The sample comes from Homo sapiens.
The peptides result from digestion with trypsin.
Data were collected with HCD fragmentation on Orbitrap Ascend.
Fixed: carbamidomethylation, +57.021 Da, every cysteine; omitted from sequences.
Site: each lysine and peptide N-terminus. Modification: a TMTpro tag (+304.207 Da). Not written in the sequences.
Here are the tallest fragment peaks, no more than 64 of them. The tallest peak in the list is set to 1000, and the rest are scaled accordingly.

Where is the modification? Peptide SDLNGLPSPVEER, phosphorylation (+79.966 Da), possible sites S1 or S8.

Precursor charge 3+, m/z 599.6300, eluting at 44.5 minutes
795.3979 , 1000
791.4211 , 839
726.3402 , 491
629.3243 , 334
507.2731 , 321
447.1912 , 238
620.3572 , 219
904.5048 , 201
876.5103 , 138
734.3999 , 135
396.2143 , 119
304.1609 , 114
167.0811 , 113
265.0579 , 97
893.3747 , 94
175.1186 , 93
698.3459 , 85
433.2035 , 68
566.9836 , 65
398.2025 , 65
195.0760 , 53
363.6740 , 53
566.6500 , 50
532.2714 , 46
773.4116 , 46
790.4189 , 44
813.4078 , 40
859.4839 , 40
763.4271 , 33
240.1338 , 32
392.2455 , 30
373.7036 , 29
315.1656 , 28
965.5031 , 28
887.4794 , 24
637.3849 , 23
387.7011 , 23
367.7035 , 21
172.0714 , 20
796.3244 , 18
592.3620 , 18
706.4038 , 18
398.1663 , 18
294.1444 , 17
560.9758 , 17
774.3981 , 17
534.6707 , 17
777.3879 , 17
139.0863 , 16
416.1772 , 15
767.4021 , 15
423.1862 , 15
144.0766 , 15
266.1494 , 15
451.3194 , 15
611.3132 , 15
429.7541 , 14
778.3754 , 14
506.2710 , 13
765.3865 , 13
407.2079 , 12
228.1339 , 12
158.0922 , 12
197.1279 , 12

S8 is the modified position, so the peptide reads SDLNGLPS[Phospho]PVEER. The assignment to S8 agrees with y7^2+ at 447.1912, b2 at 507.2731 and b5 at 791.4211, while the assignment to S1 does not.

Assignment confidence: near certain, 99%
What each peak is: 144.0766 -> internal NG-28, 158.0922 -> y1-17, 172.0714 -> internal NG, 175.1186 -> y1, 197.1279 -> internal PV, 228.1339 -> internal LN, 265.0579 -> internal PS[Phospho], 304.1609 -> y2, 315.1656 -> y5^2+, 392.2455 -> b1, 398.2025 -> y7-98^2+, 416.1772 -> y3-17, 433.2035 -> y3, 447.1912 -> y7^2+, 507.2731 -> b2, 532.2714 -> y4, 592.3620 -> a3, 611.3132 -> y5-18, 620.3572 -> b3, 629.3243 -> y5, 698.3459 -> y6-98, 706.4038 -> a4, 734.3999 -> b4, 763.4271 -> a5, 773.4116 -> b5-18, 774.3981 -> b5-17, 791.4211 -> b5, 795.3979 -> y7-98, 796.3244 -> y6, 876.5103 -> a6, 887.4794 -> b6-17, 893.3747 -> y7, 904.5048 -> b6, 965.5031 -> y9-98